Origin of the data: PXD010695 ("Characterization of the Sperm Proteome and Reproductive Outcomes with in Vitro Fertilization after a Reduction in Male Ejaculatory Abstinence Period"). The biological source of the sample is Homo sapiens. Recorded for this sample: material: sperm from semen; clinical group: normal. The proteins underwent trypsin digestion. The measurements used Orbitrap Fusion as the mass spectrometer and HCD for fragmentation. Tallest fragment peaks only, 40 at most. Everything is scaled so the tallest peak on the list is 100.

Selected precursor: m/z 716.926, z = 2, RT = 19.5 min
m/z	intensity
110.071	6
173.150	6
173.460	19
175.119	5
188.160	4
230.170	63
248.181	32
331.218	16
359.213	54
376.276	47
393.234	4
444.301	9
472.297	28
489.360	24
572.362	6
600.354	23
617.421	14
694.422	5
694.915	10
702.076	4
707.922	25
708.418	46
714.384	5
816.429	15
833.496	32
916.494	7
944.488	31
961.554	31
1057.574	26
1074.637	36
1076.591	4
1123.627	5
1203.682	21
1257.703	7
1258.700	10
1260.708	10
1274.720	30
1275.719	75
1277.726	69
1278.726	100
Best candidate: [TMT6plex]-ELQDTQLK[TMT6plex] 99%
Modified residues: a TMT 6/10/11-plex tag on the N-terminus and a TMT 6/10/11-plex tag on K8
Molecular formula: C57[13C]8H111N13[15N]2O20
Theoretical neutral mass: 1431.8339 Da
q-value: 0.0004
Protein match: Huntingtin-interacting protein 1 (HIP1, O00291)
Peak labels:
* 230.170 = whole tag
* 331.218 = a1+
* 359.213 = b1+
* 376.276 = y1+
* 444.301 = a2+
* 472.297 = b2+
* 489.360 = y2+
* 572.362 = a3+
* 600.354 = b3+
* 617.421 = y3+
* 707.922 = parent-H2O++
* 708.418 = parent-NH3++
* 816.429 = b5+
* 833.496 = y5+
* 916.494 = a6+
* 944.488 = b6+
* 961.554 = y6+
* 1057.574 = b7+
* 1074.637 = y7+